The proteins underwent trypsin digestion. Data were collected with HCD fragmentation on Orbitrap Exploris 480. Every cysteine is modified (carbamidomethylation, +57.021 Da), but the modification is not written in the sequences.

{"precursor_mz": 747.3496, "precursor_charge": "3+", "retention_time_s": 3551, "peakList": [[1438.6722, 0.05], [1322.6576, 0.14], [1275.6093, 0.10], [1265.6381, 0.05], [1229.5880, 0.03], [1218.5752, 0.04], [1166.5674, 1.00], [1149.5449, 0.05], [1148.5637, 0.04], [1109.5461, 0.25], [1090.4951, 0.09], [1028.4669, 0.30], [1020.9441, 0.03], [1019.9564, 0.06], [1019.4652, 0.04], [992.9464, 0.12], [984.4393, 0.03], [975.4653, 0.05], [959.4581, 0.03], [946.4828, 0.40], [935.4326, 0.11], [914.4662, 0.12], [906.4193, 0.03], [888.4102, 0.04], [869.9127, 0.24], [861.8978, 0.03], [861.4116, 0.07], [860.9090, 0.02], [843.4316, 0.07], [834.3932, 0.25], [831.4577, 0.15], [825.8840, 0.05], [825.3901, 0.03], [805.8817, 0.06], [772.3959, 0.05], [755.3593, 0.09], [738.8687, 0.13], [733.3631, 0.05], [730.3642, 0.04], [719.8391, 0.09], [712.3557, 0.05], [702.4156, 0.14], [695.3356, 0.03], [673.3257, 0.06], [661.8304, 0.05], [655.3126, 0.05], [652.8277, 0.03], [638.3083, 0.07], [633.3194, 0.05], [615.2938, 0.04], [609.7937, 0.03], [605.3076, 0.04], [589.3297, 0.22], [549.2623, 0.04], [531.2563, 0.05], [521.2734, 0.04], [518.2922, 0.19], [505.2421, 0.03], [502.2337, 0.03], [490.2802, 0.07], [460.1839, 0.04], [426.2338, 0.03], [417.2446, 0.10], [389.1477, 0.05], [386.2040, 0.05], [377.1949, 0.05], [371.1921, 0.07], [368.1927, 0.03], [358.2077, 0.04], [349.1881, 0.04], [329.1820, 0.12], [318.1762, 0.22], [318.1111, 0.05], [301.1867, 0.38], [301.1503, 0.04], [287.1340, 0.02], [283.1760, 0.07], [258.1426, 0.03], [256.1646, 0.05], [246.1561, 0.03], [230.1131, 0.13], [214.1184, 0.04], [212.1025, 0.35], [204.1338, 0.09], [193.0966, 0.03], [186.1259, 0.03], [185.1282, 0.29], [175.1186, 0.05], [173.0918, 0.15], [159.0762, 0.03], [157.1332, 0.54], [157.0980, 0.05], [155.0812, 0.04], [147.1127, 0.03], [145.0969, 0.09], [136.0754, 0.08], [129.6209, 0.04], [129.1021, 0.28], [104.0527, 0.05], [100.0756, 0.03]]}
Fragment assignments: {"175.1186": "y1", "377.1949": "y3", "490.2802": "y4", "605.3076": "y5", "733.3631": "y6", "975.4653": "y8", "1090.4951": "y9", "609.7937": "y10²⁺", "1275.6093": "y11", "638.3083": "y11²⁺", "1438.6722": "y12", "719.8391": "y12²⁺", "755.3593": "y13²⁺", "805.8817": "y14²⁺", "834.3932": "y15²⁺", "869.9127": "y16²⁺", "935.4326": "y17²⁺", "992.9464": "y18²⁺", "1028.4669": "y19²⁺", "185.1282": "b2", "256.1646": "b3", "371.1921": "b4", "502.2337": "b5", "825.3901": "y15-H2O²⁺", "825.8840": "y15-NH3²⁺", "860.9090": "y16-H2O²⁺", "984.4393": "y18-NH3²⁺", "1019.4652": "y19-H2O²⁺", "1019.9564": "y19-NH3²⁺", "157.1332": "a2", "301.1503": "internal GKD", "318.1111": "internal ADM", "349.1881": "internal YGK", "389.1477": "internal ADMA", "104.0527": "imm M", "136.0754": "imm Y"}
Matches:
- AIADMAGTAYGKDNQQDIAMR	99%
Mods: none | Molecular formula: C92H150N28O33S2 | Monoisotopic mass: 2239.0362 Da | Intensity explained: 35% | Bonds covered: 17 of 20 | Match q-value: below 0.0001 | From protein: Alanine--tRNA ligase (alaS, A0AAQ0LNU2) | Location: 265-285 | Taxon: Bacteroides intestinalis | Measured neutral mass: 2239.027 Da
Further peaks fit a co-eluting peptide: ATGVGYDELATVNGK, 2+, precursor 747.87. Ions: y1 147.1127, b2 173.0918, y2 204.1338, b3 230.1131, y3 318.1762, b4 329.1820, b5 386.2040, y4 417.2446, y5 518.2922, b6 549.2623, y6 589.3297, y7 702.4156, y8 831.4577, b9 906.4193, y9 946.4828, y10 1109.5461, y11 1166.5674, y12 1265.6381, y13 1322.6576